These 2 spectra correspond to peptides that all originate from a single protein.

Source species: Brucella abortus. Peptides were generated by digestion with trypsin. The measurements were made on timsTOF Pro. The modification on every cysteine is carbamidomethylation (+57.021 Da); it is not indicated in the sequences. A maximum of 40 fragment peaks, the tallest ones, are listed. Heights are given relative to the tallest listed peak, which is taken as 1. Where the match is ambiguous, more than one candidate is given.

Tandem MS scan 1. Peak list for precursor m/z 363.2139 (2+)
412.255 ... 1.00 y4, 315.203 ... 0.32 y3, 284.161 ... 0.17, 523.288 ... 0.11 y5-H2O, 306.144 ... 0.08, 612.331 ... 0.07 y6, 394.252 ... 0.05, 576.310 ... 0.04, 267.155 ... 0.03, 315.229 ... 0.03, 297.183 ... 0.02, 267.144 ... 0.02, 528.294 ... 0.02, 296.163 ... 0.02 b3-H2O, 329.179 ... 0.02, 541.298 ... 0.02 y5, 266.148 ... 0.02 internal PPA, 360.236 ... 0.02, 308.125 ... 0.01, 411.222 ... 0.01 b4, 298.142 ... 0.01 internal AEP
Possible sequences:
1. LAEPPAK	0.99

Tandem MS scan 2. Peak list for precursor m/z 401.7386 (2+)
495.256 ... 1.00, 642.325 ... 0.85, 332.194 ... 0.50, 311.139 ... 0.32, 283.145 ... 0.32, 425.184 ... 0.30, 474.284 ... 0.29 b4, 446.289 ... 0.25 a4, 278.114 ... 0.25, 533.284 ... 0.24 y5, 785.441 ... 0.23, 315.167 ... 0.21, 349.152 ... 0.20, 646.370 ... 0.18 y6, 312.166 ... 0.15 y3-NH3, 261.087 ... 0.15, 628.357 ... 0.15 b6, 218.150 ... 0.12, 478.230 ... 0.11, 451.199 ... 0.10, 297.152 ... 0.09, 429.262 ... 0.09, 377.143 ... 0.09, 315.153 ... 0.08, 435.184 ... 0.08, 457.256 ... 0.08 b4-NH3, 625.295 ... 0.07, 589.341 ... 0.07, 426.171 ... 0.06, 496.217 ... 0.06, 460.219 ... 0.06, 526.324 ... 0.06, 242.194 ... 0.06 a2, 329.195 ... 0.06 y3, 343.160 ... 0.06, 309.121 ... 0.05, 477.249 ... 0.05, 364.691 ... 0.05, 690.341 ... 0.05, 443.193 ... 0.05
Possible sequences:
1. RIGFPGR	0.98

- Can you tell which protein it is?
  Conserved domain protein (BruAb1_0660, Q57E99).

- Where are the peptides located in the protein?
  RIGFPGR (171-177), LAEPPAK (190-196).

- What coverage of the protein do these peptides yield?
  The covered part amounts to 14 of 224 residues (6%).